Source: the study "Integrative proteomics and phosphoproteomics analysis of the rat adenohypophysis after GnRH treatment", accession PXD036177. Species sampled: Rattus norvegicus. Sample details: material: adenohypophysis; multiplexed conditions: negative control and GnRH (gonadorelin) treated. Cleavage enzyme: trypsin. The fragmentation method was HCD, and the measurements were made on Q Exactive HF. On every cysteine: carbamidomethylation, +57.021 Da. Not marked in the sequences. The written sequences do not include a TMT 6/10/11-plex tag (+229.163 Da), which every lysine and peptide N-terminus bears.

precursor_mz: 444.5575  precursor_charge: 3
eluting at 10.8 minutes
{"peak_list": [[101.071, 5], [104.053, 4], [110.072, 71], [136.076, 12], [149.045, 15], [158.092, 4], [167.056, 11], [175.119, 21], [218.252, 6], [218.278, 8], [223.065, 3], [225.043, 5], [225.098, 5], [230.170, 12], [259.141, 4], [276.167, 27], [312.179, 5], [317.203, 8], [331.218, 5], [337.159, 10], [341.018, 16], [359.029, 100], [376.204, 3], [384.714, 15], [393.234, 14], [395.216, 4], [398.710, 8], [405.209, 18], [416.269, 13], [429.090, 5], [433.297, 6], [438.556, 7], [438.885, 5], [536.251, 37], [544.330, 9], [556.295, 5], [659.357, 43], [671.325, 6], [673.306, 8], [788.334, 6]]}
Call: SVQDHMETR
Conf.: 99%
Modifications: only the fixed ones
Molecular formula: C51[13C]4H91N16[15N]O19S
Monoisotopic mass: 1330.6502 Da
Share of listed intensity explained: 56%
Cleavages seen: 8 of 8
From protein: Tyrosine-protein kinase BAZ1B (Baz1b, A6J0E2)
Position in protein: 759-767
Observed mass: 1330.651 Da
Termini: one end was not made by the enzyme
Residues the ladder does not order: none
Fragment matches: 101.07 -> imm. Q, 104.05 -> imm. M, 110.07 -> imm. H, 158.09 -> y1-NH3, 175.12 -> y1, 230.17 -> whole tag, 259.14 -> y2-NH3, 276.17 -> y2, 317.20 -> b1, 337.16 -> y5++, 398.71 -> b5++, 405.21 -> y3, 416.27 -> b2, 438.56 -> p-H2O+++, 438.89 -> p-NH3+++, 536.25 -> y4, 544.33 -> b3, 659.36 -> b4, 673.31 -> y5, 788.33 -> y6